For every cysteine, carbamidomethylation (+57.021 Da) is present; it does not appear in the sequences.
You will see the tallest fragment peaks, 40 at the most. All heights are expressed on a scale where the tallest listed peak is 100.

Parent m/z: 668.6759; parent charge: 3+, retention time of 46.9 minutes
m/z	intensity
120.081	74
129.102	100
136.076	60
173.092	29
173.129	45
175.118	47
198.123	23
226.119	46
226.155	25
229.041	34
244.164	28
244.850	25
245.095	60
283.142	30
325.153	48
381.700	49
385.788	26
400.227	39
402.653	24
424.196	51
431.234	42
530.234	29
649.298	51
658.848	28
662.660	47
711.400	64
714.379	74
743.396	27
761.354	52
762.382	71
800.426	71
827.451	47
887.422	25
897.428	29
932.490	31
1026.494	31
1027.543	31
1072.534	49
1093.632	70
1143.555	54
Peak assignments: 175.118 is y1, 226.119 is internal PGA, 325.153 is b6(2+), 381.700 is b7(2+), 400.227 is y4, 424.196 is b4, 431.234 is b8(2+), 649.298 is b6, 743.396 is y7, 762.382 is b7, 800.426 is y8, 932.490 is b9, 1072.534 is y11, 1143.555 is y12
Proposed peptide: HSAQPQIVAGSQGETLPGAR
How sure: probable, 90%
Next best: n/a
Formula: C84H138N28O29 | Theoretical neutral mass: 2003.0185 Da | Mass error: -6.3 ppm | Intensity explained: 38% | Bonds covered: 9 of 19 | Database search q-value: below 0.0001 | Protein: Armadillo repeat-containing X-linked protein 4 (ARMCX4, Q5H9R4) | Location: 1026-1045 | Organism: Homo sapiens | Neutral mass: 2003.006 Da | Residues whose order the peaks leave open: H1-Q4, P5-Q6, G10-Q12, E14-L16, P17-A19

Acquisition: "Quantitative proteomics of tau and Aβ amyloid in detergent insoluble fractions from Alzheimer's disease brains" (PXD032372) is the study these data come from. Sample from Homo sapiens. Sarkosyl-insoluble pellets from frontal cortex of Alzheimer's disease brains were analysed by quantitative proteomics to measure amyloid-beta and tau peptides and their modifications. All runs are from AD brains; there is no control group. Conditions of this sample: material: frontal cortex; clinical group: Alzheimer's disease. Enzymatic digestion was performed using trypsin. For these measurements the instrument was Orbitrap Eclipse and fragmentation was done by HCD.